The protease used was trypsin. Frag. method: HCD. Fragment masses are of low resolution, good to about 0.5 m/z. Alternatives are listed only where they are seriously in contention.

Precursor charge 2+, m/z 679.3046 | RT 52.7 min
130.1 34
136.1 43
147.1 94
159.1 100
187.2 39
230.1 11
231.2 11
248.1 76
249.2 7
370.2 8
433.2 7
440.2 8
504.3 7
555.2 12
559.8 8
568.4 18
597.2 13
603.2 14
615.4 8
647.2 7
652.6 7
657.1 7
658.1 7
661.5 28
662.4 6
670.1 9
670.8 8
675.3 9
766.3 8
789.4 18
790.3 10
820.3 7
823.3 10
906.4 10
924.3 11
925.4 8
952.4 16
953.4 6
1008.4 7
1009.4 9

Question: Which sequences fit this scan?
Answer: SVYSTHNYGTTQ (confidence 0.99)

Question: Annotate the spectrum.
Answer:
147.1	y1
248.1	y2
820.3	y7
1008.4	y9
187.2	b2
675.3	b6
789.4	b7
952.4	b8
1009.4	b9
230.1	y2-H2O
159.1	a2
647.2	a6
670.1	parent-H2O 2+
136.1	imm. Y
790.3	b7 M+1
953.4	b8 M+1

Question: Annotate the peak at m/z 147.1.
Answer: The peak at m/z 147.1 is y1: the last residue (Q), charge 1+.